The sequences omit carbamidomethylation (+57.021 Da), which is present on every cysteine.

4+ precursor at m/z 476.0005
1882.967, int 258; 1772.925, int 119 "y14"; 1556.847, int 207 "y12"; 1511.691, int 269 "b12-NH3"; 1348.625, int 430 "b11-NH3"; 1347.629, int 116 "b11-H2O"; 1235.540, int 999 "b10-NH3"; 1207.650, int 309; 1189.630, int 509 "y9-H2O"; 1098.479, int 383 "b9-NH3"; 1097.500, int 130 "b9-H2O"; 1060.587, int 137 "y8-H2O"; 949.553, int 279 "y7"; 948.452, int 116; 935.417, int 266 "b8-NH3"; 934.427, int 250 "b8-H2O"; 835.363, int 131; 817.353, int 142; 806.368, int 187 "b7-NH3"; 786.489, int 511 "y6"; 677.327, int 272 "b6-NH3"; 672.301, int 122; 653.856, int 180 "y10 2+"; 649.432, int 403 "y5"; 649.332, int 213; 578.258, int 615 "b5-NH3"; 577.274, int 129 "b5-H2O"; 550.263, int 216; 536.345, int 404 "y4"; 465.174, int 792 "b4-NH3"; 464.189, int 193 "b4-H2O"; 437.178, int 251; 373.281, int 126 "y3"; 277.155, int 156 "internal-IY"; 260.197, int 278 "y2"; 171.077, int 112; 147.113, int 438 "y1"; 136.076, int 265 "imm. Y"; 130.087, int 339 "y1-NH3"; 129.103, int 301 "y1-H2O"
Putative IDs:
1. QSEHLVEEYHIYLLK - firm, 99%
Molecular formula: C88H133N21O26
Monoisotopic mass: 1899.9731 Da
Precursor mass error: -0.1 ppm
Share of listed intensity explained: 84%
Organism: Trichoplusia ni
Neutral mass: 1899.973 Da

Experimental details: Organisms in this study: Spodoptera frugiperda and Trichoplusia ni. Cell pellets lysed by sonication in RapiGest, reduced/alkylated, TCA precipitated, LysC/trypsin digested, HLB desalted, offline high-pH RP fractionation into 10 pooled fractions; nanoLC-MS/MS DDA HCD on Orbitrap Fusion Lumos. The sample: strain: High Five; material: cells; extract: tryptic peptides, high pH reversed-phase prefractionated; method: MaxQuant Andromeda peak list, HCD FTMS. Peptides were generated by digestion with trypsin. Multiply charged fragments may be listed at their singly charged m/z, since the data were charge-deconvoluted.